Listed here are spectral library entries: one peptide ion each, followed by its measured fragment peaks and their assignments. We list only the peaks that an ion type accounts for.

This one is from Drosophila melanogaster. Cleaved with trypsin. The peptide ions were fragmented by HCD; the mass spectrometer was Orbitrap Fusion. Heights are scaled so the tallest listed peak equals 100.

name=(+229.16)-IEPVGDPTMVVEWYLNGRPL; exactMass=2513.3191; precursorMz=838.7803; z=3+
#mass	Relative intensity [%]	annotation
136.076	18	imm(Y)
159.091	24	imm(W)
171.112	10	int. PT-CO
181.097	21	int. PT-H2O
199.107	10	int. PT
229.154	26	y2
230.170	39	tag ion
343.253	10	b1
442.278	11	y4
472.296	29	b2
556.320	14	y5
569.349	9	b3
668.418	17	b4
669.403	18	y6
725.440	13	b5
832.467	22	y7
840.466	100	b6
1018.546	22	y8
1020.555	24	b8-H2O
1038.565	25	b8
1147.587	15	y9
1169.606	13	b9
1246.656	10	y10
1247.658	13	y10 isotope
END
Est. probability: 99%

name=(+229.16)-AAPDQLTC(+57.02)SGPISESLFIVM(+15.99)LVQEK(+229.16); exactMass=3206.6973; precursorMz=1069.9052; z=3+
#mass	Relative intensity [%]	annotation
120.081	72	imm(F)
230.170	83	tag ion
247.111	33	int. VM(+15.99)
301.208	25	b1
341.146	24	int. PDQ
372.244	59	b2
376.275	100	y1
505.318	36	y2
584.326	42	b4
633.374	63	y3
712.380	48	b5
732.446	60	y4
825.468	45	b6
845.532	38	y5
926.512	66	b7
928.567	46	y6-CH4SO
1091.637	31	y7
1230.597	74	b10
1440.729	34	b12
END
Est. probability: 99%

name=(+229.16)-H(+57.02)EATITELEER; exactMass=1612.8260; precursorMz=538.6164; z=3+
#mass	Relative intensity [%]	annotation
158.092	7	y1-NH3
175.119	26	y1
187.144	5	int. TI-CO
197.128	3	int. TI-H2O
203.102	5	int. TE-CO
212.629	100	b1++
215.139	6	int. TI
230.170	12	tag ion
231.097	9	int. TE
243.134	4	int. EL
277.150	38	b2++
287.135	5	y2-NH3
304.161	15	y2
312.668	26	b3++
354.187	21	b4-H2O++
363.192	7	b4++
424.251	6	b1
433.204	5	y3
546.288	15	y4
553.293	15	b2
624.330	13	b3
657.320	3	y5-H2O
675.330	10	y5
697.383	4	a4
707.367	9	b4-H2O
725.378	11	b4
776.378	25	y6
889.462	5	y7
990.511	3	y8
END
Est. probability: 90%

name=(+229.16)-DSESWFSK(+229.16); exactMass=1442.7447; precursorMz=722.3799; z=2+
#mass	Relative intensity [%]	annotation
159.091	29	imm(W)
230.169	100	tag ion
345.197	33	b1
376.275	32	y1
404.233	9	a2
432.229	11	b2
463.308	40	y2
533.276	18	a3
561.271	34	b3
610.375	30	y3
620.307	13	a4
648.303	35	b4
713.373	8	p-H2O++
796.454	14	y4
806.387	30	a5
816.373	12	b5-H2O
834.383	20	b5
883.488	20	y5
981.449	18	b6
1068.477	11	b7
1099.560	14	y7
END
Est. probability: 99%

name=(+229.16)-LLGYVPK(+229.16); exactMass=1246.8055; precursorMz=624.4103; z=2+
#mass	Relative intensity [%]	annotation
136.076	21	imm(Y)
230.170	100	tag ion
315.260	16	a1
334.176	8	int. LGY
343.254	28	b1
376.275	31	y1
456.339	14	b2
473.329	91	y2
513.361	24	b3
572.397	10	y3
615.407	6	p-H2O++
648.427	7	a4
676.424	41	b4
747.496	8	a5
775.491	25	b5
792.483	15	y5
905.569	13	y6
END
Est. probability: 99%